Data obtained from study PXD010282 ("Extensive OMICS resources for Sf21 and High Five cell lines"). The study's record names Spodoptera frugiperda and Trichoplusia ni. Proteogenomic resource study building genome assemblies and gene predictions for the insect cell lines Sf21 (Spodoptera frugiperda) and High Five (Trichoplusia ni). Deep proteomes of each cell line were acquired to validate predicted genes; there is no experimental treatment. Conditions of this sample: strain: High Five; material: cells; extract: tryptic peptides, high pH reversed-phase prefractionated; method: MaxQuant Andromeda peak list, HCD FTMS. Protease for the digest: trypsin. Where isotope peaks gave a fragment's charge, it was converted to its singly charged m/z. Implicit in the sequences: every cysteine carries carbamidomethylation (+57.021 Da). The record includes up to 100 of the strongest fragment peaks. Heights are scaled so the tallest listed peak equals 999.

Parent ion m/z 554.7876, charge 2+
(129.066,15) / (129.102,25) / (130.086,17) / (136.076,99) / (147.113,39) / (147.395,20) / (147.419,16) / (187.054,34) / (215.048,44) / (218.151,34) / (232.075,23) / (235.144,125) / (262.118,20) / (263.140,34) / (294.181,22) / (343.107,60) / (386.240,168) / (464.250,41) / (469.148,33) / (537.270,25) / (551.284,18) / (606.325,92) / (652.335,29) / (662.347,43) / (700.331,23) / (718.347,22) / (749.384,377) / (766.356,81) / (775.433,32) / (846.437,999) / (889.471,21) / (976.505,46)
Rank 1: VYPPTSPGYK
Match probability: 99%
Modified residues: none | Molecular formula: C53H77N11O15 | Matched intensity: 68% | Bond coverage: 6 of 9 | Protein match: NADH-ubiquinone oxidoreductase subunit 8-like (LOC113494795, A0A7E5VL98) | Protein positions: 40-49 | Observed mass: 1107.561 Da | Order not fixed by the main ion series: V1-Y2, P7-Y9
Peak labels: y1-H2O = 129.10 | y1-NH3 = 130.09 | immonium Y = 136.08 | y1 = 147.11 | a2 = 235.14 | b2 = 263.14 | y4 = 464.25 | int. PPTSPG = 537.27 | y5 = 551.28 | y6 = 652.34 | y7 = 749.38 | y8 = 846.44